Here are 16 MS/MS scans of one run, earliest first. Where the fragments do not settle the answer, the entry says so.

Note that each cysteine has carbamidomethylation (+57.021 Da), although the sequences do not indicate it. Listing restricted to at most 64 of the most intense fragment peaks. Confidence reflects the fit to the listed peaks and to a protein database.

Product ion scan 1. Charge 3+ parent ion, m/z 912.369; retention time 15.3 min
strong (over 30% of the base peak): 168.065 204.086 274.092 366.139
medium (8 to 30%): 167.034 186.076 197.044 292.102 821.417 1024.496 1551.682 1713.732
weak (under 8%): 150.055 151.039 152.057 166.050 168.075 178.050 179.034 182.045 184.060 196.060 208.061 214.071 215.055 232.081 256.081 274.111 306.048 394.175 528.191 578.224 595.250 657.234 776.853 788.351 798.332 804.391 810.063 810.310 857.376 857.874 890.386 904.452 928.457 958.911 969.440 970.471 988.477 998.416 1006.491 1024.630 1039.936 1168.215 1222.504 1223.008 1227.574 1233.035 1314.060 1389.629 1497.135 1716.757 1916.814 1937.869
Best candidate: LISN[Glycan:HexNAc4Hex5NeuAc1]CSK
Chance of being right: 0.90
Also possible: n/a
Mods: an N-glycan of composition HexNAc4Hex5NeuAc1 on N4; Matched intensity: 79%
Annotated peaks:
HexNAc-2H2O oxonium 168.07
HexNAc-H2O oxonium 186.08
HexNAc oxonium 204.09
NeuAc-H2O oxonium 274.09
NeuAc oxonium 292.10
HexHexNAc oxonium 366.14
y(3) 394.18
Hex2HexNAc oxonium 528.19
y(5)-NH3 578.22
y(5) 595.25
HexHexNAcNeuAc oxonium 657.23
Y0 821.42
Y5^2 857.38
Y5^2 isotope 857.87
Y1 1024.50
Y2 1227.57
Y3 1389.63
Y4 1551.68
Y5 1713.73

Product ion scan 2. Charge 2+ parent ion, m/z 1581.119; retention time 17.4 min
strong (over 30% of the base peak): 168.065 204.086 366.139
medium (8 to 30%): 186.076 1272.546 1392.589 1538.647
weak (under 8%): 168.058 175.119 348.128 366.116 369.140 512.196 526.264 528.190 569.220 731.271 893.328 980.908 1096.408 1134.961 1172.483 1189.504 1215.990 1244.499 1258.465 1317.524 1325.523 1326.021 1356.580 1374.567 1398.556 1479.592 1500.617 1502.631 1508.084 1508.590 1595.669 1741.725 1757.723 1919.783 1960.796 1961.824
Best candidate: EEQYN[Glycan:HexNAc5Hex5Fuc1]STYR
Chance of being right: 0.90
Also possible: n/a
Mods: an N-glycan of composition HexNAc5Hex5Fuc1 on N5; Matched intensity: 84%
Annotated peaks:
HexNAc-2H2O oxonium 168.07
y(1) 175.12
HexNAc-H2O oxonium 186.08
HexNAc oxonium 204.09
HexHexNAc oxonium 366.14
b(3)-H2O 369.14
HexHexNAcFuc oxonium 512.20
y(4) 526.26
Hex2HexNAc oxonium 528.19
Y0 1189.50
Y1 1392.59
Y1+Fuc 1538.65
Y2 1595.67
Y2+Fuc 1741.73
Y3 1757.72
Y4 1919.78

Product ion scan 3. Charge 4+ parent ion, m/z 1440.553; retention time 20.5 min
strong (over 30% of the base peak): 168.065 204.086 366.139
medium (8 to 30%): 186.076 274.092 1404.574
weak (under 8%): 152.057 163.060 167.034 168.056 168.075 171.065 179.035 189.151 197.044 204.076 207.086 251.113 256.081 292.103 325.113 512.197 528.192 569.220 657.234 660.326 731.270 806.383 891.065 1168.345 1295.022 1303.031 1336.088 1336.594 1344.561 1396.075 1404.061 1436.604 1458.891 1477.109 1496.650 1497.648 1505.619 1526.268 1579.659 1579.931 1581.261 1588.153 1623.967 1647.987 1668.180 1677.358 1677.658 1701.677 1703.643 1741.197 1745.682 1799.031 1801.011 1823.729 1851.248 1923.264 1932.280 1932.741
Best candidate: no confident match

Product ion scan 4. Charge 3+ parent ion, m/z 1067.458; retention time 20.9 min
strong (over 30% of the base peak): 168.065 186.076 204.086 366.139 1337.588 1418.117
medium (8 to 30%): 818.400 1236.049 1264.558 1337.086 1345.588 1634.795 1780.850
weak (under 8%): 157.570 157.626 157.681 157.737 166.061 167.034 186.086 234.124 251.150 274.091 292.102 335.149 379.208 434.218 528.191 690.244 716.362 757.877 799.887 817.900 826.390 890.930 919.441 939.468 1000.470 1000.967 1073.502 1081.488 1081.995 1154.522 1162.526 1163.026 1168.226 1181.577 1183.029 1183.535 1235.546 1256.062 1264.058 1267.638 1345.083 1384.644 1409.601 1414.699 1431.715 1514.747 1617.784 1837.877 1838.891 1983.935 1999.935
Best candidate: IHQNITYQVCR plus an N-glycan near 1769 Da; its composition is open
Chance of being right: 0.90
Also possible: n/a
Annotated peaks:
HexNAc-2H2O oxonium 168.07
HexNAc-H2O oxonium 186.08
HexNAc oxonium 204.09
b(2) 251.15
y(2) 335.15
HexHexNAc oxonium 366.14
b(3) 379.21
y(3) 434.22
Hex2HexNAc oxonium 528.19
Y0^2 716.36
Y1^2 817.90
Y1^2 isotope 818.40
y(6) 826.39
Y1+Fuc^2 890.93
Y2^2 919.44
y(7) 939.47
Y3^2 1000.47
Y3^2 isotope 1000.97
Y4^2 1081.49
Y4^2 isotope 1082.00
Y5^2 1162.53
y(9) 1181.58
Y0 1431.72
Y1 1634.80
Y1+Fuc 1780.85
Y2 1837.88
Y2 isotope 1838.89
Y2+Fuc 1983.94
Y3 1999.94

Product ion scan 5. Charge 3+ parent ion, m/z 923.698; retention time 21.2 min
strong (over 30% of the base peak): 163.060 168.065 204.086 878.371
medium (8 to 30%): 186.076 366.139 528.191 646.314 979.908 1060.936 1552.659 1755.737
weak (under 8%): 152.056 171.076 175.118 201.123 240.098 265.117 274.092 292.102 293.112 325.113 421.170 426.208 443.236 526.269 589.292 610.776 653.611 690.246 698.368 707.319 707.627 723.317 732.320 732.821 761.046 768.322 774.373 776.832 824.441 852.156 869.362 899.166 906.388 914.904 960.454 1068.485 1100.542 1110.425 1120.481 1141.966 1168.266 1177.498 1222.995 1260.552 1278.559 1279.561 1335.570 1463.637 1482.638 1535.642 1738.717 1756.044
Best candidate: YEQGTGCWQGPNR carrying about 1216 Da of N-glycan of unsettled composition
Chance of being right: 0.90
Also possible: n/a
Annotated peaks:
HexNAc-2H2O oxonium 168.07
y(1) 175.12
HexNAc-H2O oxonium 186.08
HexNAc oxonium 204.09
a(2) 265.12
b(2) 293.11
HexHexNAc oxonium 366.14
b(3) 421.17
y(4)-NH3 426.21
y(4) 443.24
Hex2HexNAc oxonium 528.19
Y2^3 653.61
Y3^3 707.63
Y0^2 776.83
Y1^2 878.37
Y2^2 979.91
Y3^2 1060.94
b(9) 1110.43
Y4^2 1141.97
Y5^2 1223.00
y(11) 1260.55
Y0 1552.66
Y1 1755.74

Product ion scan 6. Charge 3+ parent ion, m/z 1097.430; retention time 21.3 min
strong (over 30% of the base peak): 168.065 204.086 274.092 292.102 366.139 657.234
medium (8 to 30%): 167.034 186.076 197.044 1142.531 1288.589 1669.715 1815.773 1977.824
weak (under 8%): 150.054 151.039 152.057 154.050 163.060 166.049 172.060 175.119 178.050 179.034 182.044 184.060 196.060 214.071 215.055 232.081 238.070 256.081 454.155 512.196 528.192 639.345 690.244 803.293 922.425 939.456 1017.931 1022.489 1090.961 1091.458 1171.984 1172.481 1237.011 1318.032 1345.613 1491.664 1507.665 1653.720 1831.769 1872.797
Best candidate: AN[Glycan:HexNAc4Hex5Fuc1NeuAc2]DTSYIR
Chance of being right: 0.90
Also possible: n/a
Mods: an N-glycan of composition HexNAc4Hex5Fuc1NeuAc2 on N2; Matched intensity: 76%
Annotated peaks:
HexNAc-2H2O oxonium 168.07
y(1) 175.12
HexNAc-H2O oxonium 186.08
HexNAc oxonium 204.09
NeuAc-H2O oxonium 274.09
NeuAc oxonium 292.10
HexHexNAc oxonium 366.14
HexHexNAcFuc oxonium 512.20
Hex2HexNAc oxonium 528.19
y(5) 639.35
HexHexNAcNeuAc oxonium 657.23
Y0 939.46
Y1 1142.53
Y1+Fuc 1288.59
Y2 1345.61
Y2+Fuc 1491.66
Y3 1507.67
Y4 1669.72
Y5 1831.77

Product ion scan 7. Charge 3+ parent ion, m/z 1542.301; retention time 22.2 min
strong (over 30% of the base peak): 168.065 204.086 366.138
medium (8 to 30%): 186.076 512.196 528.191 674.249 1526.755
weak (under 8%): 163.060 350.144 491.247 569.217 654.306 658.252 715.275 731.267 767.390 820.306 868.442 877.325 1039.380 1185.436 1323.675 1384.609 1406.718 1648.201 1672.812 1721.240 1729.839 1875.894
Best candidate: IVNETLYENTK, glycosylated (about 3301 Da of glycan, composition uncertain)
Chance of being right: 0.90
Also possible: n/a
Annotated peaks:
HexNAc-2H2O oxonium 168.07
HexNAc-H2O oxonium 186.08
HexNAc oxonium 204.09
HexHexNAc oxonium 366.14
y(4) 491.25
HexHexNAcFuc oxonium 512.20
Hex2HexNAc oxonium 528.19
y(5) 654.31
y(6) 767.39
y(7) 868.44
Y0 1323.68
Y1 1526.76
Y1+Fuc 1672.81
Y2 1729.84
Y2+Fuc 1875.89

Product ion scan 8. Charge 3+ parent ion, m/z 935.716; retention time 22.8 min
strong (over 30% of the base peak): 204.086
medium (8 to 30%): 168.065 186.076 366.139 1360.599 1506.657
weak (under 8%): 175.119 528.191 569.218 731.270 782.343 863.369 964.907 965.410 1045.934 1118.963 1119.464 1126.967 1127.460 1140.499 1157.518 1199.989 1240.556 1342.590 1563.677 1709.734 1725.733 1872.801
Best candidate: none found

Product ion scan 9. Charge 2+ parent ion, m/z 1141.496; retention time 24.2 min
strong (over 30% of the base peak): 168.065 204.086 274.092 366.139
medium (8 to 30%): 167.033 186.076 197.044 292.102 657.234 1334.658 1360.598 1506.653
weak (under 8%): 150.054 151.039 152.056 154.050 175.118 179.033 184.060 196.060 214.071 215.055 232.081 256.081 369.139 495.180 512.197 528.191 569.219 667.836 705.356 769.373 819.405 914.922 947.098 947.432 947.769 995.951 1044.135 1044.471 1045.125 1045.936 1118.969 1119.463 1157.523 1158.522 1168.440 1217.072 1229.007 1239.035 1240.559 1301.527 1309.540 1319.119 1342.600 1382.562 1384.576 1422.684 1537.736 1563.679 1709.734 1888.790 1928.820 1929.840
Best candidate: none found

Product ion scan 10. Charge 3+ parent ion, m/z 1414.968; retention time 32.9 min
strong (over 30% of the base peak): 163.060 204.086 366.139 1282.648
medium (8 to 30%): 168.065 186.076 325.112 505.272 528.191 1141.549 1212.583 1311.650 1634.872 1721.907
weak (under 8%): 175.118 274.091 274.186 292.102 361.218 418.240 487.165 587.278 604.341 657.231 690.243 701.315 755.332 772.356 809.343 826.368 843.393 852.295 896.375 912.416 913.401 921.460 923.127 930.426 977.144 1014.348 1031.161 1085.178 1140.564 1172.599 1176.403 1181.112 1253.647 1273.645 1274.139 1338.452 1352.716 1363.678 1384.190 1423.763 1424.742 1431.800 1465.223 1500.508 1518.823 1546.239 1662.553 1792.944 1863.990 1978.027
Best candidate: VTNSNANAASPLIVAGYNVSGSVR plus an N-glycan near 1882 Da; its composition is open
Chance of being right: 0.90
Also possible: n/a
Annotated peaks:
HexNAc-2H2O oxonium 168.07
y(1) 175.12
HexNAc-H2O oxonium 186.08
HexNAc oxonium 204.09
NeuAc-H2O oxonium 274.09
y(2) 274.19
NeuAc oxonium 292.10
y(3) 361.22
HexHexNAc oxonium 366.14
y(4) 418.24
y(5) 505.27
Hex2HexNAc oxonium 528.19
b(6) 587.28
y(6) 604.34
HexHexNAcNeuAc oxonium 657.23
b(7) 701.32
b(8)-NH3 755.33
b(8) 772.36
b(9)-NH3 826.37
b(9) 843.39
b(10)-H2O 912.42
b(10)-NH3 913.40
Y2^3 923.13
b(10) 930.43
Y3^3 977.14
Y4^3 1031.16
Y5^3 1085.18
b(12) 1140.56
Y0^2 1181.11
b(13) 1253.65
Y1^2 1282.65
b(14) 1352.72
Y2^2 1384.19
b(15) 1423.76
y(14) 1431.80
Y3^2 1465.22
y(15) 1518.82
Y4^2 1546.24

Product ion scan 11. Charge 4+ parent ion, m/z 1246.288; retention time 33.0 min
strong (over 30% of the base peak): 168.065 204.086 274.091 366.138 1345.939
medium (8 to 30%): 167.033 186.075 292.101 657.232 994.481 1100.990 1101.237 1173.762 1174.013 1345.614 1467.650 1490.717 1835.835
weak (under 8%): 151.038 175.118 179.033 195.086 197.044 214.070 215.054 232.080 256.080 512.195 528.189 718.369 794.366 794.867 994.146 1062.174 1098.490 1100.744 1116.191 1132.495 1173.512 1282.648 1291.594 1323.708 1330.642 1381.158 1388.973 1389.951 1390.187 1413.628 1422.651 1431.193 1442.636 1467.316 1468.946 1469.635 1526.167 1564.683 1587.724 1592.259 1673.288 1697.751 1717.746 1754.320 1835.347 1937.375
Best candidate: no reliable match

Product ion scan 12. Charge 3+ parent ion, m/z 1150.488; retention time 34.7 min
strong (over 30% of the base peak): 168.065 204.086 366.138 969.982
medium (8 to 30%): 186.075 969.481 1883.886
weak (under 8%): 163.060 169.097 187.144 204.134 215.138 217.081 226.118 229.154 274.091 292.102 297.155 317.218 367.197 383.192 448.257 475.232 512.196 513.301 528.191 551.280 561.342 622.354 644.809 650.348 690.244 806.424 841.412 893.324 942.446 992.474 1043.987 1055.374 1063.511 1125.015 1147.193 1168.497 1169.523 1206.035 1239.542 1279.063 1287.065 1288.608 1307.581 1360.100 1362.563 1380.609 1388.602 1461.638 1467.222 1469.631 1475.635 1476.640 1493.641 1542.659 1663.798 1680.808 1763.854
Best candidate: TLLNASCDNMLMGIK with an N-glycan of about 1769 Da, composition not settled
Chance of being right: 0.90
Also possible: n/a
Annotated peaks:
HexNAc-2H2O oxonium 168.07
HexNAc-H2O oxonium 186.08
a(2) 187.14
HexNAc oxonium 204.09
b(2) 215.14
y(3) 317.22
HexHexNAc oxonium 366.14
y(4) 448.26
HexHexNAcFuc oxonium 512.20
b(5) 513.30
Hex2HexNAc oxonium 528.19
y(5) 561.34
y(7) 806.42
Y1^2 942.45
Y2^2 1043.99
Y3^2 1125.02
Y4^2 1206.04
y(11) 1239.54
Y5^2 1287.07
Y0 1680.81
Y1 1883.89

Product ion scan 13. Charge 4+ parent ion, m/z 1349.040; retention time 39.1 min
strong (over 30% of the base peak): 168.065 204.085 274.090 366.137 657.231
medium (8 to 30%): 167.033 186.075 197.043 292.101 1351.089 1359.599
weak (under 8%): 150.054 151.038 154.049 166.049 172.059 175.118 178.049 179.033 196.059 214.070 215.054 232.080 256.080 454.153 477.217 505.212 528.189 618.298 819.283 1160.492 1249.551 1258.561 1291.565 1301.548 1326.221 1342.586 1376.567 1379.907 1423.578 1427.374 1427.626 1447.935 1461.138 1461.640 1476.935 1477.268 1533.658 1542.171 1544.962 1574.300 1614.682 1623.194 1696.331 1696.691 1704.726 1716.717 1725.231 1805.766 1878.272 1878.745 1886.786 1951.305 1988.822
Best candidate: unidentified

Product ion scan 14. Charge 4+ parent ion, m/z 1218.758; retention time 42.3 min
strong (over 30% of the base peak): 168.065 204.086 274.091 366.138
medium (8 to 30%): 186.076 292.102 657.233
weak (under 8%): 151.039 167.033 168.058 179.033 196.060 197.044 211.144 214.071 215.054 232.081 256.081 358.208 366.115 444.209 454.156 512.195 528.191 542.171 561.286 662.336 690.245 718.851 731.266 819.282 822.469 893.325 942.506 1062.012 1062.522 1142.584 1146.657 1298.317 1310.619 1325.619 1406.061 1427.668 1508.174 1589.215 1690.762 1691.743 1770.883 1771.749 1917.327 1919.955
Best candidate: not identified

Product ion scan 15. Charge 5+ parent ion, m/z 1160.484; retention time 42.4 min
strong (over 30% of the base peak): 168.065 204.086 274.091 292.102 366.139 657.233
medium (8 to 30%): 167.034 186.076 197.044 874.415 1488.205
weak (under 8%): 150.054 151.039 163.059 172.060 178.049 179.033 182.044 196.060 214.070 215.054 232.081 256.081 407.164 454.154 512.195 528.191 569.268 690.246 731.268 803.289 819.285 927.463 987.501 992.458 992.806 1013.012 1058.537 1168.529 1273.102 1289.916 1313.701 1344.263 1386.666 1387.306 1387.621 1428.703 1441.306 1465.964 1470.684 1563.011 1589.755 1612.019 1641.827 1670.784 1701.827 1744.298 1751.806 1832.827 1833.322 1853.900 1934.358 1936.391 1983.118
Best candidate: NISDGFDGIPDNVDAALALPAHSYSGR with an N-glycan of about 3026 Da, composition not settled
Chance of being right: 0.90
Also possible: n/a
Annotated peaks:
HexNAc-2H2O oxonium 168.07
HexNAc-H2O oxonium 186.08
HexNAc oxonium 204.09
HexHexNAc oxonium 366.14
HexHexNAcFuc oxonium 512.20
Hex2HexNAc oxonium 528.19
y(5) 569.27
y(8) 874.42
y(18)^2 927.46
y(9) 987.50
Y1^3 992.46
y(10) 1058.54
y(25)^2 1273.10
y(13) 1313.70
Y0^2 1386.67
y(14) 1428.70
Y1^2 1488.21
Y2^2 1589.76
y(16) 1641.83
Y3^2 1670.78
Y4^2 1751.81
Y5^2 1832.83
Y5^2 isotope 1833.32
y(18) 1853.90

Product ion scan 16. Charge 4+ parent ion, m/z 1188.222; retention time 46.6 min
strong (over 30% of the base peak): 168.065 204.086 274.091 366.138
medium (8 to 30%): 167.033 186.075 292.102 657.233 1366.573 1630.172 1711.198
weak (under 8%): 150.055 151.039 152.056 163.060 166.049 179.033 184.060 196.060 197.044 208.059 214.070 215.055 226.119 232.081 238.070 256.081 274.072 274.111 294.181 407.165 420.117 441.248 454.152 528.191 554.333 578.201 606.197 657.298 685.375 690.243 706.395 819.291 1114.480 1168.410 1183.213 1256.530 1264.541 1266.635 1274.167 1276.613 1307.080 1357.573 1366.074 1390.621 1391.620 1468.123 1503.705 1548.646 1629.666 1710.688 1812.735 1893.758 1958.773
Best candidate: CSDGWSFDATTLDDNGTMLFFK with an N-glycan of about 2222 Da, composition not settled
Chance of being right: 0.90
Also possible: n/a
Annotated peaks:
HexNAc-2H2O oxonium 168.07
HexNAc-H2O oxonium 186.08
HexNAc oxonium 204.09
NeuAc-H2O oxonium 274.09
NeuAc oxonium 292.10
y(2) 294.18
HexHexNAc oxonium 366.14
b(4) 420.12
y(3) 441.25
Hex2HexNAc oxonium 528.19
y(4) 554.33
a(5) 578.20
b(5) 606.20
HexHexNAcNeuAc oxonium 657.23
y(5) 685.38
Y0^2 1264.54
Y1^2 1366.07
Y1^2 isotope 1366.57
Y3^2 1548.65
Y4^2 1629.67
Y4^2 isotope 1630.17
Y5^2 1710.69

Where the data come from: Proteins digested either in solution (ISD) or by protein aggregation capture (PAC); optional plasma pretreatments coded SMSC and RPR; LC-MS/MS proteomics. The digest was prepared with trypsin. Which fragmentation method? HCD.